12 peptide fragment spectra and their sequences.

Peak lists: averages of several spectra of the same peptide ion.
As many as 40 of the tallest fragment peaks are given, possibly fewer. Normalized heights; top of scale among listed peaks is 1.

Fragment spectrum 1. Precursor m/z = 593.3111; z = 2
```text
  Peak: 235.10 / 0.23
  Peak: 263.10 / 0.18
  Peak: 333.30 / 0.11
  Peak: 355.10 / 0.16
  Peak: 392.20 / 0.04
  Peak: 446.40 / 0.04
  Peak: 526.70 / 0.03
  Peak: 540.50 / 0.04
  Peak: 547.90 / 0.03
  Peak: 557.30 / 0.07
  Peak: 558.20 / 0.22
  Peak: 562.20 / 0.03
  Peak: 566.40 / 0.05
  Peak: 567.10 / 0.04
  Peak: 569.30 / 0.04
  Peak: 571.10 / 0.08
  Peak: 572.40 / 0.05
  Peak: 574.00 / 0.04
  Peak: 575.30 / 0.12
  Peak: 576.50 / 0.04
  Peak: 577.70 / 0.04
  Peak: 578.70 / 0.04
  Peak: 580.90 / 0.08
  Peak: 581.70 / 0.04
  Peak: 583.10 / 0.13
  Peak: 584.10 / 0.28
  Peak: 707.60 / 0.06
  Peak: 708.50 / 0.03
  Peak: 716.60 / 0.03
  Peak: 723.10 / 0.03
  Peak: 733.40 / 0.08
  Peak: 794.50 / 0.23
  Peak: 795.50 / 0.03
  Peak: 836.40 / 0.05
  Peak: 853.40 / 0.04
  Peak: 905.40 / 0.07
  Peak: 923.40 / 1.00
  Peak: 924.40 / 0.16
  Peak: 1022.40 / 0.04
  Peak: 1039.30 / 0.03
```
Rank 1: YVESNFLSVK
Conf.: confident, 99%
Modified residues: none
Formula: C55H84N12O17
Cleavages seen: 5 of 9
Protein: Nuclear cap-binding protein subunit 1 (cbc1, O14253)
Fragment annotation: 235.10 (a(2)); 263.10 (b(2)); 333.30 (y(3)); 392.20 (b(3)); 446.40 (y(4)); 575.30 (b(5)-H2O or y(5)-H2O); 584.10 (p-H2O++); 707.60 (y(6)); 708.50 (y(6) 13C); 794.50 (y(7)); 795.50 (y(7) 13C); 836.40 (b(7)-NH3); 853.40 (b(7)); 905.40 (y(8)-H2O); 923.40 (y(8)); 924.40 (y(8) 13C)

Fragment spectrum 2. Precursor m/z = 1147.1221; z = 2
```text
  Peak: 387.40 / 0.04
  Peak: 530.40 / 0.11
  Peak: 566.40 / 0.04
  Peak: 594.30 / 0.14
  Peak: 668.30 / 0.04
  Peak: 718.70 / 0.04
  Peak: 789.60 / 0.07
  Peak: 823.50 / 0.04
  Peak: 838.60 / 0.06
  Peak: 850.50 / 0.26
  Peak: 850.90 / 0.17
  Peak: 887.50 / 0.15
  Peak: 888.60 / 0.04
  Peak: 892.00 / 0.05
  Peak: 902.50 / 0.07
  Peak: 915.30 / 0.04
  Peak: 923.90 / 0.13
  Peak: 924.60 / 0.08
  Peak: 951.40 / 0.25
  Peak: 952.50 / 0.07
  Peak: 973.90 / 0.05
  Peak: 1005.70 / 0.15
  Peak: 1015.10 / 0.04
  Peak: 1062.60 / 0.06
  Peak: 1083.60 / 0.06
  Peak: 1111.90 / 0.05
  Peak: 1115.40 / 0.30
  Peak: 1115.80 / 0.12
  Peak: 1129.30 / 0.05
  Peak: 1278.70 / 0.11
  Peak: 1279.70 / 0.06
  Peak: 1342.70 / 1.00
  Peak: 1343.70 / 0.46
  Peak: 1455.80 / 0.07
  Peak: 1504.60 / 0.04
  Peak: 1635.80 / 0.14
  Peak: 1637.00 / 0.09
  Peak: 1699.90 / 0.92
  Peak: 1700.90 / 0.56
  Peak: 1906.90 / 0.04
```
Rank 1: VAIYM[Oxidation]PM[Oxidation]IPETIIAM[Oxidation]LAIVR
Conf.: confident, 99%
Modified residues: oxidation on M5, oxidation on M7 and oxidation on M15
Formula: C104H177N23O28S3
Cleavages seen: 9 of 19
Protein: Probable acetyl-coenzyme A synthetase (SPCC191.02c, P78773)
Fragment annotation: 387.40 (y(3)); 566.40 (a(5)); 594.30 (b(5)); 789.60 (y(7)); 850.50 (y(15)++); 902.50 (y(8)); 923.90 (y(16)++); 951.40 (b(8)); 952.50 (b(8) 13C); 1005.70 (y(17)++); 1278.70 (b(11)); 1279.70 (b(11) 13C); 1342.70 (y(12)); 1343.70 (y(12) 13C); 1455.80 (y(13)); 1504.60 (b(13)); 1699.90 (y(15)); 1700.90 (y(15) 13C); 1906.90 (b(17))

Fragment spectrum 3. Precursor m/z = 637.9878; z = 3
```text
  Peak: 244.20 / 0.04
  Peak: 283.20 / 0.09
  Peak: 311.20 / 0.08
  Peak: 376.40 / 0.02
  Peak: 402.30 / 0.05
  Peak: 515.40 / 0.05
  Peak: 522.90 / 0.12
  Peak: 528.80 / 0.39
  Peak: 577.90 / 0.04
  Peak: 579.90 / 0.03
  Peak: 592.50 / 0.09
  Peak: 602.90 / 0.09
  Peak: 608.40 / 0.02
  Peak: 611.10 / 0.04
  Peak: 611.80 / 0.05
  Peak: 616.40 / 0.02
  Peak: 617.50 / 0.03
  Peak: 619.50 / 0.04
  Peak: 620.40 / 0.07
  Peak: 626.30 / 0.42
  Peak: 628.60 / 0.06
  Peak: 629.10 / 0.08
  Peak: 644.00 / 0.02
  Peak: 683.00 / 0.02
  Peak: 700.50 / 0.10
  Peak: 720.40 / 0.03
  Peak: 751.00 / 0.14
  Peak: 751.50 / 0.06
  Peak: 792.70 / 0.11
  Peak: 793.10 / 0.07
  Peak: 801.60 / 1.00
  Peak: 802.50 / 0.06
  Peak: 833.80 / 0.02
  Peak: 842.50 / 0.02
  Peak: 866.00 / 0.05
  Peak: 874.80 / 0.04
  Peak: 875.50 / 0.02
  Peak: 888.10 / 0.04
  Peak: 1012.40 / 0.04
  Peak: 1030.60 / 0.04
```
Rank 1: YFTTLQEYDHVIPASK
Conf.: confident, 99%
Modified residues: none
Formula: C89H130N20O27
Cleavages seen: 7 of 15
Protein: Protein HGH1 homolog (hgh1, Q10498)
Fragment annotation: 283.20 (a(2)); 311.20 (b(2)); 376.40 (y(7)++); 402.30 (y(4)); 528.80 (y(14)-H2O+++); 579.90 (y(10)++); 608.40 (b(5)-H2O); 626.30 (b(5)); 644.00 (y(11)++); 700.50 (y(12)++); 751.00 (y(13)++); 751.50 (y(7)); 792.70 (y(14)-H2O++); 801.60 (y(14)++); 866.00 (y(15)-H2O++)

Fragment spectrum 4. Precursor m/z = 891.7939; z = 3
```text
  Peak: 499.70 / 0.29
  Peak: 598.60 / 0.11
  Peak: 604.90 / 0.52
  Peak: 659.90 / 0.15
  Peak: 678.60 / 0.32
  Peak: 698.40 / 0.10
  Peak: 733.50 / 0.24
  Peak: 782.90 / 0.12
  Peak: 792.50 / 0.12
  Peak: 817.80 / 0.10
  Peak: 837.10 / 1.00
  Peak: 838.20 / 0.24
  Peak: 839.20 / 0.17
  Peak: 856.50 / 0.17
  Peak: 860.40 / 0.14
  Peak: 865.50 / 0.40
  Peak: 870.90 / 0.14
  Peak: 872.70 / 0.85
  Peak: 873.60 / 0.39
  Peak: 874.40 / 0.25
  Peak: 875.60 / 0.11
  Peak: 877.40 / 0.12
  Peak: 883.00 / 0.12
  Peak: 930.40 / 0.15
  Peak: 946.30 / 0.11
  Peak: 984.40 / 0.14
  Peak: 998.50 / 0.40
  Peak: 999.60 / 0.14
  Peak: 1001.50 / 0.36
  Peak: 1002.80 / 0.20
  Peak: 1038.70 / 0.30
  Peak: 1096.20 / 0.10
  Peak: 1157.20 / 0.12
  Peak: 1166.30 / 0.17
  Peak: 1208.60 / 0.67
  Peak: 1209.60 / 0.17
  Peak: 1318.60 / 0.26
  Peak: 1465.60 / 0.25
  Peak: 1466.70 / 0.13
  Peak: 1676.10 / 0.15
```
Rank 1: VTSPNVANFAPGYFPLPNNTTQPVK
Conf.: probable, 90%
Modified residues: none
Formula: C123H185N31O36
Cleavages seen: 9 of 24
Protein: Negative regulator of differentiation 1 (nrd1, Q09702)
Fragment annotation: 499.70 (y(9)++); 604.90 (y(11)++); 659.90 (b(13)++); 678.60 (y(12)++); 733.50 (b(14)++); 837.10 (y(15)++); 872.70 (y(16)++); 930.40 (b(9)); 946.30 (y(17)++); 984.40 (b(10)-NH3); 998.50 (y(9)); 999.60 (y(9) 13C); 1001.50 (b(10)); 1002.80 (y(18)++); 1038.70 (y(19)++); 1157.20 (b(22)-H2O++); 1166.30 (b(22)++); 1208.60 (y(11)); 1209.60 (y(11) 13C); 1318.60 (b(13)); 1465.60 (b(14)); 1466.70 (b(14) 13C)

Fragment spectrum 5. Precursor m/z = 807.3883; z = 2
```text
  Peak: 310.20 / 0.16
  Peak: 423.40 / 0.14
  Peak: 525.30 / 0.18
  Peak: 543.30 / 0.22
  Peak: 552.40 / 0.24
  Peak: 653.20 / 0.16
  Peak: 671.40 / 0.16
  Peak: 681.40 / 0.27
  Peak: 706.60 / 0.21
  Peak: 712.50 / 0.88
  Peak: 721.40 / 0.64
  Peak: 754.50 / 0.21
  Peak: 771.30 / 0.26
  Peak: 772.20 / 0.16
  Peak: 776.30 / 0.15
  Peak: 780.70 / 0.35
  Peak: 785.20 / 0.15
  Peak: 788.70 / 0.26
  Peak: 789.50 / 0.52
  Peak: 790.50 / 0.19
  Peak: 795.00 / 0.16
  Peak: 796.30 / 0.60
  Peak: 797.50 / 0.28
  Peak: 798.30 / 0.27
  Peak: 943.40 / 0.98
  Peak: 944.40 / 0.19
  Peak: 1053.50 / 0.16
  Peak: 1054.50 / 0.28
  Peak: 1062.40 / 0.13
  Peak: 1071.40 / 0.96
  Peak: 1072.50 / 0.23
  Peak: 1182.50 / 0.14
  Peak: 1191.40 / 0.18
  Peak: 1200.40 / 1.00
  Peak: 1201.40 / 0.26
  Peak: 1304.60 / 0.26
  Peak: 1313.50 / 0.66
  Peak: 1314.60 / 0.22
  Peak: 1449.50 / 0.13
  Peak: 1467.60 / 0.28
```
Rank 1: TAQLEQFDEELYK
Conf.: confident, 99%
Modified residues: none
Formula: C72H108N16O26
Cleavages seen: 11 of 12
Protein: Serine--tRNA ligase, cytoplasmic (SPAC29A4.15, O14018)
Fragment annotation: 310.20 (y(2)); 423.40 (y(3)); 525.30 (b(5)-H2O); 543.30 (b(5)); 552.40 (y(4)); 653.20 (b(6)-H2O); 671.40 (b(6)); 681.40 (y(5)); 712.50 (y(11)-H2O++); 721.40 (y(11)++); 796.30 (y(6)); 943.40 (y(7)); 944.40 (y(7) 13C); 1053.50 (y(8)-H2O); 1054.50 (y(8)-NH3); 1062.40 (b(9)); 1071.40 (y(8)); 1072.50 (y(8) 13C); 1182.50 (y(9)-H2O); 1191.40 (b(10)); 1200.40 (y(9)); 1201.40 (y(9) 13C); 1304.60 (b(11)); 1313.50 (y(10)); 1314.60 (y(10) 13C); 1449.50 (b(12)-H2O); 1467.60 (b(12))

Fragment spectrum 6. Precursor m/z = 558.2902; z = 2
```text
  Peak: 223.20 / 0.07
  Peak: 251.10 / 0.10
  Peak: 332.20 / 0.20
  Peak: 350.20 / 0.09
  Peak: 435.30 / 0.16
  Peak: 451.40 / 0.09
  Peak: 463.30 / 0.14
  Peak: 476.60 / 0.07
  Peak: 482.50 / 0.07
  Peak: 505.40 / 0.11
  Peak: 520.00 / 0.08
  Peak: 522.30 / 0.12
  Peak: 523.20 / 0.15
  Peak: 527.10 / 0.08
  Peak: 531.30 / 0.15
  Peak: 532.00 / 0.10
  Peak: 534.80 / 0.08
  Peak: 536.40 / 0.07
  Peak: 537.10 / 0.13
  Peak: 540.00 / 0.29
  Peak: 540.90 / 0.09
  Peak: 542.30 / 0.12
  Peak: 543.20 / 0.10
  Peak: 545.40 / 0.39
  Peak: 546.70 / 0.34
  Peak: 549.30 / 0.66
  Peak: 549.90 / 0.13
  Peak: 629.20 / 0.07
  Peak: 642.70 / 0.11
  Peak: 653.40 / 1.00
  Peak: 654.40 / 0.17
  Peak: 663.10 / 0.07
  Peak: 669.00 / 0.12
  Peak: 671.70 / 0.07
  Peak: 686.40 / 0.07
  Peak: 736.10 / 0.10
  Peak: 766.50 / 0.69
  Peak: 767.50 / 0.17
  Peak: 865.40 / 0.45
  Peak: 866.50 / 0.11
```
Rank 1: YSVISDYLR
Conf.: confident, 99%
Modified residues: none
Formula: C51H78N12O16
Cleavages seen: 4 of 8
Protein: DNA replication complex GINS protein sld5 (sld5, Q9P7C8)
Fragment annotation: 223.20 (a(2)); 251.10 (b(2)); 332.20 (b(3)-H2O); 350.20 (b(3)); 451.40 (y(3)); 463.30 (b(4)); 549.30 (p-H2O++); 653.40 (y(5)); 654.40 (y(5) 13C); 766.50 (y(6)); 767.50 (y(6) 13C); 865.40 (y(7)); 866.50 (y(7) 13C)

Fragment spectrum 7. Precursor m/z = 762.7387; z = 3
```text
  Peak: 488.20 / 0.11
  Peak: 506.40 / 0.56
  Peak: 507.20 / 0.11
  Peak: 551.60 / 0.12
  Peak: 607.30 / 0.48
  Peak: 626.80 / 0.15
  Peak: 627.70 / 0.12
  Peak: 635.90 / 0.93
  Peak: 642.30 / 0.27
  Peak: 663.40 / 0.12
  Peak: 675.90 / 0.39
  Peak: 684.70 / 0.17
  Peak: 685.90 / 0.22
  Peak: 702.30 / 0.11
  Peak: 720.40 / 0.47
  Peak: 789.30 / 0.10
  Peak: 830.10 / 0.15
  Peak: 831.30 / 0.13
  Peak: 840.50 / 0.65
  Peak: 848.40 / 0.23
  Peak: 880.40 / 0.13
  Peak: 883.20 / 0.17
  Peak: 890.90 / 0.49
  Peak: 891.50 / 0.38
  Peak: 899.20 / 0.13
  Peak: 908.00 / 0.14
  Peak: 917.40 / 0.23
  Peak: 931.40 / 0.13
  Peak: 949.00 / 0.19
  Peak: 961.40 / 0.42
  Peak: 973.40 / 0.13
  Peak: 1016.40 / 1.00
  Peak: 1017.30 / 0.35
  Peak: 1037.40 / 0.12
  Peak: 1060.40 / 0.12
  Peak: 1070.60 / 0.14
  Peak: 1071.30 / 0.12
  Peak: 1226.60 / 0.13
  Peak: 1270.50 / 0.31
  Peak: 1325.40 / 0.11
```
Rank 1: WLQDVFQVPLVIQLTDDEK
Conf.: confident, 99%
Modified residues: none
Formula: C106H164N24O32
Cleavages seen: 12 of 18
Protein: Tryptophan--tRNA ligase, cytoplasmic (wrs1, Q09692)
Fragment annotation: 488.20 (y(4)-H2O); 506.40 (y(4)); 507.20 (y(4) 13C); 607.30 (y(5)); 635.90 (y(11)++); 642.30 (b(5)); 663.40 (b(11)++); 702.30 (y(6)-H2O); 720.40 (y(6)); 789.30 (b(6)); 840.50 (b(14)++); 848.40 (y(7)); 890.90 (b(15)++); 917.40 (b(7)); 949.00 (b(16)++); 961.40 (y(8)); 1016.40 (b(8)); 1017.30 (b(8) 13C); 1060.40 (y(9)); 1070.60 (b(18)++); 1226.60 (b(10)); 1270.50 (y(11))

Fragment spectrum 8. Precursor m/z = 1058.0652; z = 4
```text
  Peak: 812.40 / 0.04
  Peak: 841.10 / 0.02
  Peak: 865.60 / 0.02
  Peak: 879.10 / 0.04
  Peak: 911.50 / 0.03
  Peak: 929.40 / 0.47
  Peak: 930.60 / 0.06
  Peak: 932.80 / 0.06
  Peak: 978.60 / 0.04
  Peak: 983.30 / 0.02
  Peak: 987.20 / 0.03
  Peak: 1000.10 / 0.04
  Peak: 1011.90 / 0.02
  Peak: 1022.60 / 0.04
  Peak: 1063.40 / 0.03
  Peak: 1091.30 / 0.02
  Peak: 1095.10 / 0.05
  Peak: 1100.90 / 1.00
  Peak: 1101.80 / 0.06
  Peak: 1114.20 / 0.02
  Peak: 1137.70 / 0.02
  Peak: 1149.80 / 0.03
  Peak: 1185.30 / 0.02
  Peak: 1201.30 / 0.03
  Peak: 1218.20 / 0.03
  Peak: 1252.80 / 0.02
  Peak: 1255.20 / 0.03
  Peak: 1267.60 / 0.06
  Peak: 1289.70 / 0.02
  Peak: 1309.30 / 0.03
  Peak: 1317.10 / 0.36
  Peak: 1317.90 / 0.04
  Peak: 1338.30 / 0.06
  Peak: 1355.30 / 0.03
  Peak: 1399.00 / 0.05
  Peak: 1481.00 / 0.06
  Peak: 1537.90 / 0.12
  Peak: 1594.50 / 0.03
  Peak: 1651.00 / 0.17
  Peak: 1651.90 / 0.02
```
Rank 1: TLGIIGYGHIGSQLSVLAEAM[Oxidation]GLHVVYYDILPIM[Oxidation]PLGSAK
Conf.: probable, 90%
Modified residues: oxidation on M21 and oxidation on M34
Formula: C194H310N46O55S2
Cleavages seen: 6 of 39
Protein: Putative D-3-phosphoglycerate dehydrogenase (SPCC364.07, P87228)
Fragment annotation: 929.40 (y(9)); 930.60 (y(9) 13C); 1100.90 (b(31)+++ or y(31)-H2O+++); 1149.80 (b(23)++); 1218.20 (b(24)++); 1267.60 (b(25)++); 1317.10 (y(24)++ or b(26)++); 1399.00 (b(27)++); 1537.90 (b(29)++); 1651.00 (b(31)++)

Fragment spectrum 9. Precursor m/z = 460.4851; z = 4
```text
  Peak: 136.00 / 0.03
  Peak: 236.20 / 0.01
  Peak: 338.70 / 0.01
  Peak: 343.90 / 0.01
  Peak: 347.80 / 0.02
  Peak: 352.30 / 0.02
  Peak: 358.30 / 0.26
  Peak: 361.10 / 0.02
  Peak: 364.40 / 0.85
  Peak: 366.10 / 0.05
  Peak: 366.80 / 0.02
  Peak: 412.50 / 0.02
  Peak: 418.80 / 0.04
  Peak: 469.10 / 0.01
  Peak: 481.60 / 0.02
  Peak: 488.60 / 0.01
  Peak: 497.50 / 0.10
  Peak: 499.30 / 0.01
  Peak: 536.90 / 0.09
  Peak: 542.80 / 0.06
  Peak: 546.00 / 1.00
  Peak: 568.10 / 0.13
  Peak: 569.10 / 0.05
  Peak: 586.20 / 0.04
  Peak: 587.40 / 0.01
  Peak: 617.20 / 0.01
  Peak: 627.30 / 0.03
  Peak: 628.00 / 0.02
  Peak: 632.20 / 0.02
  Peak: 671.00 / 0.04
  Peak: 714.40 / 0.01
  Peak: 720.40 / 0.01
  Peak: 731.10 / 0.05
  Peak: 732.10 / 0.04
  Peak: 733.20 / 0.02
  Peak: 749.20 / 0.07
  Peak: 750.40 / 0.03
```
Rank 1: VNWVSYPGLESHVSHK
Conf.: confident, 99%
Modified residues: none
Formula: C84H123N23O24
Cleavages seen: 5 of 15
Protein: Homocysteine synthase (met17, O13326)
Fragment annotation: 136.00 (imm Y); 358.30 (y(10)-H2O+++); 364.40 (y(10)+++); 418.80 (y(11)+++); 497.50 (y(9)++); 536.90 (y(10)-H2O++ or y(14)-H2O+++); 542.80 (y(14)+++); 546.00 (y(10)++); 568.10 (b(5)-H2O); 569.10 (b(5)-H2O 13C); 586.20 (b(5)); 627.30 (y(11)++); 671.00 (y(12)++); 749.20 (b(6))

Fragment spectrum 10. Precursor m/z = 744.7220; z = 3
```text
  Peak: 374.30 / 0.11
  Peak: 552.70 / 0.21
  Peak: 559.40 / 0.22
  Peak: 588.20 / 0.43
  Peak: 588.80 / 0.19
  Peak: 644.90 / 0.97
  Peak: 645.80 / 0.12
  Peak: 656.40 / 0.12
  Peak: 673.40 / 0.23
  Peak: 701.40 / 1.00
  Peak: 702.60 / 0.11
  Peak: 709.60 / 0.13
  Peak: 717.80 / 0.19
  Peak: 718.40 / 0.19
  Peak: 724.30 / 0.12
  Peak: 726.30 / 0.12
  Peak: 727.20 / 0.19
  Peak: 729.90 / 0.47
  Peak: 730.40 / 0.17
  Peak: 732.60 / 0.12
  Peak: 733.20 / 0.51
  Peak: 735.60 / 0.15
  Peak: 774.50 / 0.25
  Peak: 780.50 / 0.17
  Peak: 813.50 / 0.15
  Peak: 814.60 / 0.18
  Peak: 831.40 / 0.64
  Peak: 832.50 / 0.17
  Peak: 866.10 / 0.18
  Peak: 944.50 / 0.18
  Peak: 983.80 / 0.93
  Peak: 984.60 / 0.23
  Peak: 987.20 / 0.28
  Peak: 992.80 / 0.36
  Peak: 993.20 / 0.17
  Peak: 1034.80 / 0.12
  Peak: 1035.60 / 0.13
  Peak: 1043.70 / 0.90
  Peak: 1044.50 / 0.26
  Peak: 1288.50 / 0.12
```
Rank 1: TM[Oxidation]PC[Carbamidomethyl]PVFVVGAIIGTNGQNLK
Conf.: probable, 90%
Modified residues: oxidation on M2 and carbamidomethylation on C4
Formula: C98H162N26O29S2
Cleavages seen: 12 of 20
Protein: Vigilin 1 (vgl1, O59810)
Fragment annotation: 374.30 (y(3)); 552.70 (b(10)++); 559.40 (y(5)); 588.20 (b(11)++); 644.90 (b(12)++); 656.40 (y(6)-NH3); 673.40 (y(6)); 701.40 (b(13)++); 729.90 (b(14)++); 774.50 (y(7)); 780.50 (b(15)++); 813.50 (y(8)-H2O); 831.40 (y(8)); 832.50 (y(8) 13C); 866.10 (b(17)++); 944.50 (y(9)); 983.80 (y(19)-H2O++); 987.20 (b(19)++); 992.80 (y(19)++); 1034.80 (b(20)-H2O++); 1043.70 (b(20)++)

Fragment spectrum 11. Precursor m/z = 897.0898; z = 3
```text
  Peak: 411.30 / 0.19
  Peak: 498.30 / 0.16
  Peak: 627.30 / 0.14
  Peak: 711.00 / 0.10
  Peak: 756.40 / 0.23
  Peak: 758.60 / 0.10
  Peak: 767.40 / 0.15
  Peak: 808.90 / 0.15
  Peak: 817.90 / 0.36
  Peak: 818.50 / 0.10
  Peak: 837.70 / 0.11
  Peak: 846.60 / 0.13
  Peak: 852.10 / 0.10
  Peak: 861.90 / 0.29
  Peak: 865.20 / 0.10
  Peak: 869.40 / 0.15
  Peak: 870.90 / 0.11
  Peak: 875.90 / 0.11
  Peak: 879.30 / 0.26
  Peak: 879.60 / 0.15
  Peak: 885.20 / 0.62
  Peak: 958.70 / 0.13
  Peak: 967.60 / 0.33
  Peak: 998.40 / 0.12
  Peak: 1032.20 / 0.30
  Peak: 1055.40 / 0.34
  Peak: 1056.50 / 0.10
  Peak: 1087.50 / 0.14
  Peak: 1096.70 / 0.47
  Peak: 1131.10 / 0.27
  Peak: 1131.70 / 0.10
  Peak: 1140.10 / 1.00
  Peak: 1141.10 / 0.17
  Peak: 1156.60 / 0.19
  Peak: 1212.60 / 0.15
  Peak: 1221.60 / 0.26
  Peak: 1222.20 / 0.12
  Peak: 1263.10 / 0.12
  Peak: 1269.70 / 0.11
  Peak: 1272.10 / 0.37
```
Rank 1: THTVYEM[Oxidation]DVQSLLTGELEESYTK
Conf.: confident, 99%
Modified residues: oxidation on M7
Formula: C116H181N27O44S
Cleavages seen: 11 of 22
Protein: Uricase (SPCC1223.09, O74409)
Fragment annotation: 411.30 (y(3)); 498.30 (y(4)); 627.30 (y(5)); 711.00 (b(12)++); 756.40 (y(6)); 758.60 (b(13)-H2O++); 767.40 (b(13)++); 808.90 (b(14)-H2O++); 817.90 (b(14)++); 846.60 (b(15)++); 869.40 (y(7)); 958.70 (b(17)-H2O++); 967.60 (b(17)++); 998.40 (y(8)); 1032.20 (b(18)++); 1055.40 (y(9)); 1056.50 (y(9) 13C); 1087.50 (b(19)-H2O++); 1096.70 (b(19)++); 1131.10 (b(20)-H2O++); 1140.10 (b(20)++); 1156.60 (y(10)); 1212.60 (b(21)-H2O++); 1221.60 (b(21)++); 1263.10 (b(22)-H2O++); 1269.70 (y(11)); 1272.10 (b(22)++)

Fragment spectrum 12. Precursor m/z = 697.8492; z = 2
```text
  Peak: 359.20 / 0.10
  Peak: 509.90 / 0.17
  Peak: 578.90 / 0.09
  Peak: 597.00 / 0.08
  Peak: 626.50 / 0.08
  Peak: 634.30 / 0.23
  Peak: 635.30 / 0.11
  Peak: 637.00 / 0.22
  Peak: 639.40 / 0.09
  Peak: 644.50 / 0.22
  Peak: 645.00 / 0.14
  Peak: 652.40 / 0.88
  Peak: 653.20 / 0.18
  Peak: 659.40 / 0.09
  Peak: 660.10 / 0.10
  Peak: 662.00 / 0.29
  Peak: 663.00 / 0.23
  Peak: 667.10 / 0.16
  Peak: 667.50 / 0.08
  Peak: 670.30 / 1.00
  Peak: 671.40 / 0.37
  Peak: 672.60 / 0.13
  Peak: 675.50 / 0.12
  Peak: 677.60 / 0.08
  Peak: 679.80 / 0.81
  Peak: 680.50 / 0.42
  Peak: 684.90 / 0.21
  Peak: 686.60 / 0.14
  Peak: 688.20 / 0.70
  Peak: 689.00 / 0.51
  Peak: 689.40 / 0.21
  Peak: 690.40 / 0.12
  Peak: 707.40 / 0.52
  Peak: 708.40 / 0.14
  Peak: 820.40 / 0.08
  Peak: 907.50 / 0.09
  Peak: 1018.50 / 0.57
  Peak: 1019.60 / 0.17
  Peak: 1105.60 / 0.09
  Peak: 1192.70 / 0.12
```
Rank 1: TTSSPTIPSYANR
Conf.: probable, 90%
Modified residues: none
Formula: C59H95N17O22
Cleavages seen: 5 of 12
Protein: Uncharacterized protein C3G9.05 (SPAC3G9.05, O42869)
Fragment annotation: 359.20 (b(4)-H2O); 509.90 (y(9)++); 597.00 (y(11)++); 670.30 (b(7)-H2O); 671.40 (b(7)-H2O 13C); 688.20 (b(7)); 707.40 (y(6)); 708.40 (y(6) 13C); 820.40 (y(7)); 1018.50 (y(9)); 1019.60 (y(9) 13C); 1105.60 (y(10)); 1192.70 (y(11))

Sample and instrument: The sample was sourced from Schizosaccharomyces pombe. Fragmentation used: CID. The fragment scans are low resolution (about ±0.5 m/z).